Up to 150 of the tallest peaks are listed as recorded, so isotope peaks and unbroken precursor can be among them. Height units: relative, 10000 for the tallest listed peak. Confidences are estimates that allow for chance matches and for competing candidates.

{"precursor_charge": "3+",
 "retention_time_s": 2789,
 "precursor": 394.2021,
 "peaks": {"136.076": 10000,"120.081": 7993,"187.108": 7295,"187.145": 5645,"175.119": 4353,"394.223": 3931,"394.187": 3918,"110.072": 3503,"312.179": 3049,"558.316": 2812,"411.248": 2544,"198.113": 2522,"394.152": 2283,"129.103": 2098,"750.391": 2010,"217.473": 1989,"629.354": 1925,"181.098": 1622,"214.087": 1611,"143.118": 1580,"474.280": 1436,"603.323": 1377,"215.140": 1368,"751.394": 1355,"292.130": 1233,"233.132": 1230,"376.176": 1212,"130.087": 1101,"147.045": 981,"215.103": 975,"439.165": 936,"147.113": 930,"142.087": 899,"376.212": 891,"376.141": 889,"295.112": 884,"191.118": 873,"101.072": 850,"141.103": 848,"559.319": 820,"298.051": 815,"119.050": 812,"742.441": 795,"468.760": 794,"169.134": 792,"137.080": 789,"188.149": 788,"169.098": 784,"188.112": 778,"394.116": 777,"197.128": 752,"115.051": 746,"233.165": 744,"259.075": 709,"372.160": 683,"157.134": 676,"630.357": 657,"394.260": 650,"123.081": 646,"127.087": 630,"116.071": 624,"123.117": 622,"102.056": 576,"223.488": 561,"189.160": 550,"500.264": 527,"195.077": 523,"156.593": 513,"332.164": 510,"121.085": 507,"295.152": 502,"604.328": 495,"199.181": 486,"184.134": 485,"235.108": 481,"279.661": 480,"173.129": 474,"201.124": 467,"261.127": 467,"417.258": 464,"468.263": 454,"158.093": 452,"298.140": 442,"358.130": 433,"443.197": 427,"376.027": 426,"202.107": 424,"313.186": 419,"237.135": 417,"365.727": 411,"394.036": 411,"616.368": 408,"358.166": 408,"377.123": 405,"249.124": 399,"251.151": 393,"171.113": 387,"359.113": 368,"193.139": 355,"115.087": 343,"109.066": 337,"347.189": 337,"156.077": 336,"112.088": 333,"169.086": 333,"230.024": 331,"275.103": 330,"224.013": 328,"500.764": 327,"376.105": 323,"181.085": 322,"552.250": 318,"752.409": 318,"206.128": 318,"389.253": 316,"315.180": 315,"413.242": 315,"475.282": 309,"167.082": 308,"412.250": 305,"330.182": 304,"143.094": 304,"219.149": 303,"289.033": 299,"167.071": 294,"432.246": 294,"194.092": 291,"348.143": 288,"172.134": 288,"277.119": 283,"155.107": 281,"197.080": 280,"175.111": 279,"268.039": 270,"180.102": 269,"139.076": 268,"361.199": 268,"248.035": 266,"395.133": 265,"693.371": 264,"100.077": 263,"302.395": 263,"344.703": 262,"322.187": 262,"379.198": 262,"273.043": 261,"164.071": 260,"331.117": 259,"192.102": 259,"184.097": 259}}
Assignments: y1 +R = 175.119, y2 +H = 312.179, y2^2 = 156.593, y3 +V = 411.248, y3^2 = 206.128, y4 +F = 558.316, y4^2 = 279.661, y5 +A = 629.354, y5^2 = 315.180, y6 +L = 742.441, b2 +YQ = 292.130, b3 +M(ox) = 439.165, b4 +L = 552.250, y1-NH3 = 158.093, y2-NH3 = 295.152, b2-NH3 = 275.103, int(M(ox)LA) = 332.164, imm(Q) = 101.072, imm(H) = 110.072, imm(R-NH3) = 112.088, imm(F) = 120.081, imm(Y) = 136.076, imm(F)+i = 121.085, imm(Y)+i = 137.080, y3+i = 412.250, y4+i = 559.319, y5+i = 630.357
Interpretation: YQM(ox)LAFVHR [0.99]
PTMs: oxidation on M3 | Share of listed intensity explained: 33% | Cleavages seen: 7 of 8 | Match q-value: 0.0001 | Protein's organism: Homo sapiens | Residues the ladder does not order: Y1-Q2

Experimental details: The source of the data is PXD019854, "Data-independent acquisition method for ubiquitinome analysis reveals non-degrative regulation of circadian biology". The origin of the sample is Homo sapiens. Digestion protease: trypsin. Acquisition details: instrument Q Exactive, fragmentation HCD.